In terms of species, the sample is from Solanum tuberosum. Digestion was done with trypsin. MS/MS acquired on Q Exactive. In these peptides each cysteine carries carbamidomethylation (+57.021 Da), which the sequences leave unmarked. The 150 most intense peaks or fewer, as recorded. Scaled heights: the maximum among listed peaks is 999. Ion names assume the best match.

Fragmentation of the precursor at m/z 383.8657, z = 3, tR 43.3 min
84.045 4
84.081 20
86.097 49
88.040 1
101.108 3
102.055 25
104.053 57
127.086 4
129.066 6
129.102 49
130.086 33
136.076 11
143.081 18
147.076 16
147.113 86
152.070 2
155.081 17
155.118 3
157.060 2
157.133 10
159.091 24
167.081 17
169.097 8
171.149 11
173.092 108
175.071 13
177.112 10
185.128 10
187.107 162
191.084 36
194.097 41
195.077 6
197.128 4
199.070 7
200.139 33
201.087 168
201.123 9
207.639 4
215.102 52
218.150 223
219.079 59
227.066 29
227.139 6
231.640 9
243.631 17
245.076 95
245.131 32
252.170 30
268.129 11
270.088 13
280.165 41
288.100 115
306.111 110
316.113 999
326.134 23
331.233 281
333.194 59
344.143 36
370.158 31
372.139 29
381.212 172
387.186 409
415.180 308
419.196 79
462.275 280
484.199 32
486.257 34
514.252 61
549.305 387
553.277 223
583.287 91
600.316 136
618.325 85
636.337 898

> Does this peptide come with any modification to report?
Modifications to report: none.

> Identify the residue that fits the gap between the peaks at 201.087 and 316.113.
Here the gap is 115.026, a match for aspartate (D) with its residue mass of 115.027.

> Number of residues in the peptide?
It has 11 residues.

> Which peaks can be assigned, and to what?
- 147.113: y1 +K
- 218.150: y2 +A
- 331.233: y3 +L
- 462.275: y4 +M
- 231.640: y4 2+
- 549.305: y5 +S
- 636.337: y6 +S
- 201.087: b2 +AE
- 316.113: b3 +D
- 415.180: b4 +V
- 514.252: b5 +V
- 129.102: y1-H2O
- 130.086: y1-NH3
- 200.139: y2-H2O
- 201.123: y2-NH3
- 618.325: y6-H2O
- 173.092: a2
- 387.186: a4
- 486.257: a5
- 147.076: internal SS-CO
- 157.060: internal SS-H2O
- 157.133: internal LA-CO
- 169.097: internal VS-H2O
- 175.071: internal SS
- 185.128: internal LA
- 187.107: internal VS
- 191.084: internal SM-CO
- 215.102: internal DV
- 219.079: internal SM
- 227.066: internal ED-H2O
- 245.076: internal ED
- 245.131: internal ML
- 288.100: internal SSM-H2O
- 306.111: internal SSM
- 326.134: internal EDV-H2O
- 344.143: internal EDV
- 419.196: internal SSML
- 84.045: immonium E-H2O
- 84.081: immonium K-NH3
- 86.097: immonium L/I
- 88.040: immonium D
- 101.108: immonium K
- 102.055: immonium E
- 104.053: immonium M

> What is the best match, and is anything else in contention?
AEDVVSSMLAK
Confidence: very strong
Other candidates: -

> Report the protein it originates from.
RRM domain-containing protein (KY290_030264, A0ABQ7UN42), residues 107 to 117 (other genes whose proteins hold it: 4).

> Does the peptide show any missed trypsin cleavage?
None present.

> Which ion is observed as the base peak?
The m/z 316.113 peak is b3, meaning the first 3 residues (AED), charge 1+.